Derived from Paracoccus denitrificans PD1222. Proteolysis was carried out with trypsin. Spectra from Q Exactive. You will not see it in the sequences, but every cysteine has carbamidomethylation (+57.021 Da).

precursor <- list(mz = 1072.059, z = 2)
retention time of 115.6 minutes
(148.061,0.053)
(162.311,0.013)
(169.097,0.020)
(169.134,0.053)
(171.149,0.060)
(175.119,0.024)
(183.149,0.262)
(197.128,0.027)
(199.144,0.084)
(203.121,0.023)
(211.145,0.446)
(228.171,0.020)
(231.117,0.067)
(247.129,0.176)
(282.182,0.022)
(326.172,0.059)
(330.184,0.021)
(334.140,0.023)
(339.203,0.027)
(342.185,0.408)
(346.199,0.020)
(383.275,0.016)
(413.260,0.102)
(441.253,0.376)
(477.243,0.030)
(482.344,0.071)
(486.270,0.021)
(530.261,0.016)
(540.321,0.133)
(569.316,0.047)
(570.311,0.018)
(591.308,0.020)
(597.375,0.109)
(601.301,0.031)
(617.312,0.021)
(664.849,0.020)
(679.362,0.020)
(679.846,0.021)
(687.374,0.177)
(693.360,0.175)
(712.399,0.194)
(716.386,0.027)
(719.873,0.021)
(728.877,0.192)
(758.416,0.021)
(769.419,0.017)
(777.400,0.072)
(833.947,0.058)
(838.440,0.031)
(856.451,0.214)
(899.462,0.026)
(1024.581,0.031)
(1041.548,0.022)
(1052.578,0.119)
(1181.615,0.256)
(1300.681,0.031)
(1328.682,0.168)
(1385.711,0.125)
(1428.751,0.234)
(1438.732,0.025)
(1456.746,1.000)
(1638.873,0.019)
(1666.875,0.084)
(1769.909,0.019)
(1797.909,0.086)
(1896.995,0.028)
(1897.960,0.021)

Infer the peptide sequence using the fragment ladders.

Precursor m/z = 1072.059, charge = 2+, neutral mass = 2142.103 Da.

y series, reading in from the C-terminus, initial value water plus a proton (19.018):
y1 148.061: +129.043 = E
y2 247.129: +99.068 = V
y3 346.199: +99.070 = V
y4 477.243: +131.044 = M
y6 687.374: +210.131 = a gap that fits L/I + P (order open)
y7 758.416: +71.042 = A
Remaining mass between the last y ion and MH+: 1384.69 = a stretch of undetermined residues

b ions: N-terminus first, starting mass one proton (1.007):
b? 383.275: +382.268 = a stretch of undetermined residues
b? 482.344: +99.069 = V
b? 597.375: +115.031 = D
b? 712.399: +115.024 = D
b? 769.419: +57.020 = G
b? 856.451: +87.032 = S
b? 1052.578: +196.127 = a gap that fits P + V (order open)
b? 1181.615: +129.037 = E
b? 1328.682: +147.067 = F
b? 1385.711: +57.029 = G
b? 1456.746: +71.035 = A
b? 1666.875: +210.129 = a gap that fits L/I + P (order open)
b? 1797.909: +131.034 = M
b? 1896.995: +99.086 = V
From the last b ion to the whole peptide (MH+ - H2O): 228.11 = a gap that fits D + L/I, or E + V, or M + P, or N + N (order open)

Combined: {382.268}VDDGS{196.127}EFGA{210.129}MVVE. These steps give only the mass of each gap.

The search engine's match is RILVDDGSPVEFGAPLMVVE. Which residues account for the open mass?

The gap of 382.268 is RIL, calculated 382.269.
The gap of 196.127 is PV, calculated 196.121.
The gap of 210.129 is PL, calculated 210.137.
Its calculated mass is 2142.103 Da, and the precursor gives 2142.103.

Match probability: 99%
Labelled peaks: 148.061 (y1) | 247.129 (y2) | 346.199 (y3) | 477.243 (y4) | 687.374 (y6) | 758.416 (y7) | 383.275 (b3) | 482.344 (b4) | 597.375 (b5) | 712.399 (b6) | 769.419 (b7) | 856.451 (b8) | 1052.578 (b10) | 1181.615 (b11) | 591.308 (b11^2) | 1328.682 (b12) | 664.849 (b12^2) | 1385.711 (b13) | 693.360 (b13^2) | 1456.746 (b14) | 728.877 (b14^2) | 777.400 (b15^2) | 1666.875 (b16) | 833.947 (b16^2) | 1797.909 (b17) | 899.462 (b17^2) | 1896.995 (b18) | 838.440 (b8-H2O) | 1438.732 (b14-H2O) | 719.873 (b14-H2O^2) | 1024.581 (a10) | 1428.751 (a14) | 169.097 (internal AP) | 169.134 (internal PV-CO) | 171.149 (internal VV-CO) | 183.149 (internal PL-CO) | 197.128 (internal PV) | 199.144 (internal VV) | 203.121 (internal MV-CO) | 211.145 (internal PL) | 231.117 (internal MV) | 282.182 (internal APL) | 326.172 (internal PVE) | 330.184 (internal MVV) | 334.140 (internal EFG) | 339.203 (internal GAPL) | 342.185 (internal PLM) | 441.253 (internal PLMV) | 530.261 (internal PVEFG) | 540.321 (internal PLMVV) | 601.301 (internal PVEFGA)